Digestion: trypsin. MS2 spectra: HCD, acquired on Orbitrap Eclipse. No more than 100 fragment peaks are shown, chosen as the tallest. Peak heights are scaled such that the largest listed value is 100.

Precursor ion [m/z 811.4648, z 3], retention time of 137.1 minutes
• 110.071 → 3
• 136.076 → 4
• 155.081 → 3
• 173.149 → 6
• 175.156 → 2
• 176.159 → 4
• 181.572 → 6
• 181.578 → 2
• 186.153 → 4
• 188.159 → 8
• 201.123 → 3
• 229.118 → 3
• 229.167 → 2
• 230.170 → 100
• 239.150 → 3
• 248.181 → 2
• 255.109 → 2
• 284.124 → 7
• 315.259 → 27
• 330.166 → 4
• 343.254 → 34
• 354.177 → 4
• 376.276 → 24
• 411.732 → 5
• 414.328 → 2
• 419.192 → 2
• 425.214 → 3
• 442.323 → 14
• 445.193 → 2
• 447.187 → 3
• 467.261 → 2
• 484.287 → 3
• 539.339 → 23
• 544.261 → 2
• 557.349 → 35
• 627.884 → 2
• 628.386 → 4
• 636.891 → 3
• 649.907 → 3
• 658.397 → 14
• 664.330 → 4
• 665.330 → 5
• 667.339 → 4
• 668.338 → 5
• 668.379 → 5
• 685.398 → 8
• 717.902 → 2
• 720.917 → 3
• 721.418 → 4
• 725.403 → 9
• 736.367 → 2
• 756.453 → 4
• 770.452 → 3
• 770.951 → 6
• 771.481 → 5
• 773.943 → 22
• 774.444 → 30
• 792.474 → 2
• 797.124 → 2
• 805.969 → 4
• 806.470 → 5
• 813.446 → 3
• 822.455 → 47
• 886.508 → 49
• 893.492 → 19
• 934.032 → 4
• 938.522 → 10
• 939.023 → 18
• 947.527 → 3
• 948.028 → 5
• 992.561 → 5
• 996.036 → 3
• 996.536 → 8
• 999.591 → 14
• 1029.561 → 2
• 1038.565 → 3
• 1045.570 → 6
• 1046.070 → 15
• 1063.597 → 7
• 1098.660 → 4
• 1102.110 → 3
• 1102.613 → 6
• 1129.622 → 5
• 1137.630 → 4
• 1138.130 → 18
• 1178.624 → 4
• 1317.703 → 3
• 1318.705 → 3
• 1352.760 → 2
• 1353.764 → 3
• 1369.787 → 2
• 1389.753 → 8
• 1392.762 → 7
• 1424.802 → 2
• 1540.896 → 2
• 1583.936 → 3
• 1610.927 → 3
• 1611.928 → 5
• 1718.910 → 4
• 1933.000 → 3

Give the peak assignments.
immonium Y (136.08), internal PG (155.08), internal ID-CO (201.12), internal ID (229.12), tag ion (230.17), internal PGE (284.12), a1+ (315.26), internal DTI (330.17), b1+ (343.25), y1+ (376.28), y5++ (411.73), a2+ (414.33), b2+ (442.32), internal DTID (445.19), internal PGEY (447.19), internal DIVR (484.29), y2+ (539.34), b3+ (557.35), b9++ (627.88), b9++ 13C (628.39), b4+ (658.40), y3+ (668.38), b10++ (685.40), b11++ (720.92), b11++ 13C (721.42), y4+ (725.40), b12++ (770.45), b5+ (771.48), y12++ (773.94), y12++ 13C (774.44), b13++ (805.97), b13++ 13C (806.47), y5+ (822.46), b6+ (886.51), y6+ (893.49), y15++ (938.52), y15++ 13C (939.02), b16++ (947.53), b16++ 13C (948.03), y7+ (992.56), y16++ (996.04), b7+ (999.59), y17++ (1045.57), y8+ (1063.60), b8+ (1098.66), y9+ (1178.62), y10-NH3+ (1317.70), y10-NH3+ 13C (1318.71), b10-NH3+ (1352.76), b10-NH3+ 13C (1353.76), b10+ (1369.79), b13+ (1610.93), b13+ 13C (1611.93)

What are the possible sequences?
[+229.1629]-IVDTIDIVRDAVAPGEYK[+229.1629]
Probability correct: 99%

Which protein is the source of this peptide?
Membrane-associated phosphatidylinositol transfer protein 1 (Pitpnm1, O35954), residues 137 to 154.

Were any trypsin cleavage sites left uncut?
The missed-cleavage count is 1, with no cut after R9.

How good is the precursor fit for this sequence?
theoretical_mz=811.4649; error=-0.1 ppm.